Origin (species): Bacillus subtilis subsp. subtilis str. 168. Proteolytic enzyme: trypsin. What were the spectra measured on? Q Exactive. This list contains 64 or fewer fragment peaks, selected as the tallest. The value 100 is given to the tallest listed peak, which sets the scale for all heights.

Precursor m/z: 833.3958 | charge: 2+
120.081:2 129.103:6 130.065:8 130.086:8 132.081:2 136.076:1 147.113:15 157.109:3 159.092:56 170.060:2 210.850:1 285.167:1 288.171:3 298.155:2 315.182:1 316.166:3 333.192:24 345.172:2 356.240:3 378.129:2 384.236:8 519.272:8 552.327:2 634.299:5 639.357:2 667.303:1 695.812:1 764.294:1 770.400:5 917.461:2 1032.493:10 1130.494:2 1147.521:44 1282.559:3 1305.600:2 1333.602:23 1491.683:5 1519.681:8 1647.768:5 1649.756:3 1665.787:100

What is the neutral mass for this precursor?
It is 1664.777 Da, since (m/z − 1.00728) × 2 gives that value.

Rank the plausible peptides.
* RQVPASMFDDWWK, 0.99

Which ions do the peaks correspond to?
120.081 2 imm F
129.103 6 y1-H2O
130.065 8 n/a
130.086 8 y1-NH3
132.081 2 n/a
136.076 1 n/a
147.113 15 y1
157.109 3 n/a
159.092 56 imm W
170.060 2 n/a
210.850 1 n/a
285.167 1 b2
288.171 3 n/a
298.155 2 n/a
315.182 1 y2-H2O
316.166 3 y2-NH3
333.192 24 y2
345.172 2 n/a
356.240 3 a3
378.129 2 internal FDD
384.236 8 b3
519.272 8 y3
552.327 2 b5
634.299 5 y4
639.357 2 b6
667.303 1 b11++
695.812 1 n/a
764.294 1 n/a
770.400 5 b7
917.461 2 b8
1032.493 10 b9
1130.494 2 b10-NH3
1147.521 44 b10
1282.559 3 y10
1305.600 2 a11
1333.602 23 b11
1491.683 5 y12-H2O
1519.681 8 b12
1647.768 5 n/a
1649.756 3 n/a
1665.787 100 prec

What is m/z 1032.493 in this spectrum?
mz=1032.493; ion=b9; description=the first 9 residues (RQVPASMFD), charge 1+

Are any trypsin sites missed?
n = 1; after R1.

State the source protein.
NH(3)-dependent NAD(+) synthetase (nadE, P08164), residues 260 to 272.

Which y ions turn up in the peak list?
y1, y2, y3, y4 and y10.